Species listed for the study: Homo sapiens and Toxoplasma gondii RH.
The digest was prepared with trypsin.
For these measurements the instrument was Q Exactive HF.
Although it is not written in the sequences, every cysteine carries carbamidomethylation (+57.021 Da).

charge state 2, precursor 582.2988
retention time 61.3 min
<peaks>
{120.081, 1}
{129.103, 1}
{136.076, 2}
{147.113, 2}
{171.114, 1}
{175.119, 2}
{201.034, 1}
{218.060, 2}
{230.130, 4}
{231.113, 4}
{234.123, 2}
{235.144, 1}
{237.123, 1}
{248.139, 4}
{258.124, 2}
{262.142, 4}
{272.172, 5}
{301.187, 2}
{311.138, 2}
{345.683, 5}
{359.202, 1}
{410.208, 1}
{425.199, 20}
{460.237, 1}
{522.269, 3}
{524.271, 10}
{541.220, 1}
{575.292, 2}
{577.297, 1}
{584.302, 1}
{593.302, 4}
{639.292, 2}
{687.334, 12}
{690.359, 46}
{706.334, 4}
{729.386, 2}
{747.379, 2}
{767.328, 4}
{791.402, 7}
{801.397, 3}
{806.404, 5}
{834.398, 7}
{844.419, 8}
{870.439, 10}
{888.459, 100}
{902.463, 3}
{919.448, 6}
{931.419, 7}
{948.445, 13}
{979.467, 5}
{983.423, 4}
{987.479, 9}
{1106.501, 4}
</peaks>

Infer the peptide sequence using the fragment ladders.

A neutral mass of 1162.583 Da follows from the precursor at m/z 582.2988 with charge 2+.

We read the y series from the C-terminus, starting from water plus a proton (19.018):
y1 175.119: +156.101 = R
y2 272.172: +97.053 = P
y3 359.202: +87.030 = S
y4 522.269: +163.067 = Y
y5 593.302: +71.033 = A
y6 690.359: +97.057 = P
y7 791.402: +101.043 = T
y8 888.459: +97.057 = P
How far from the last y ion to MH+? 275.13 = perhaps F + Q, or K + M(+15.99) (order unknown)

Result: <275.13>PTPAYSPR, incomplete where a mass is shown.

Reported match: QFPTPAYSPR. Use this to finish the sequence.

275.13 = QF (calculated 275.127)
The peptide's calculated mass is 1162.577 Da.

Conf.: 0.99
Interpreted peaks: 175.119 y1 | 272.172 y2 | 359.202 y3 | 522.269 y4 | 593.302 y5 | 690.359 y6 | 345.683 y6(2+) | 791.402 y7 | 888.459 y8 | 575.292 y5-18 | 258.124 b2-18 | 248.139 a2 | 120.081 F immonium | 136.076 Y immonium